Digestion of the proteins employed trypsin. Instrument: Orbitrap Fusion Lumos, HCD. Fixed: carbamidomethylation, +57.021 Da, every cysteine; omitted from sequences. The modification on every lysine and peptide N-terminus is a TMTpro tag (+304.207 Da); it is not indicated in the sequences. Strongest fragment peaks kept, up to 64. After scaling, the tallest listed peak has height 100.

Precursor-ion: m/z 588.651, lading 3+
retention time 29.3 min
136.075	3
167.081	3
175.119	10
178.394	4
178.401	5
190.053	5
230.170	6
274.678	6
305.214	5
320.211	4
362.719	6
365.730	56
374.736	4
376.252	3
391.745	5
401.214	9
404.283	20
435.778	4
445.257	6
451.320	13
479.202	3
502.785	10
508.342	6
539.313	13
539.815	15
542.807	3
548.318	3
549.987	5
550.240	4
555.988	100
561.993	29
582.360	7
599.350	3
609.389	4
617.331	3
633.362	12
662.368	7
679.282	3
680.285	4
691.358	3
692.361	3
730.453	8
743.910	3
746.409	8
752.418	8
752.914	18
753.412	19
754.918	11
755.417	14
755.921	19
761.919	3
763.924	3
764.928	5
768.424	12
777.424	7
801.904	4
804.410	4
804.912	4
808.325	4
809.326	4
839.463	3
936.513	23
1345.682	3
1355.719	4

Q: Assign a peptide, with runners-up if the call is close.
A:
  SRLS[+79.9663]PAGEMK (confident)

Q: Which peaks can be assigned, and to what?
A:
451.320  y1
582.360  y2
768.424  y4
839.463  y5
936.513  y6
274.678  b2^2+
730.453  b4-H3PO4
365.730  b4-H3PO4^2+
542.807  b8-H3PO4^2+
555.988  precursor-H3PO4^3+
305.214  whole tag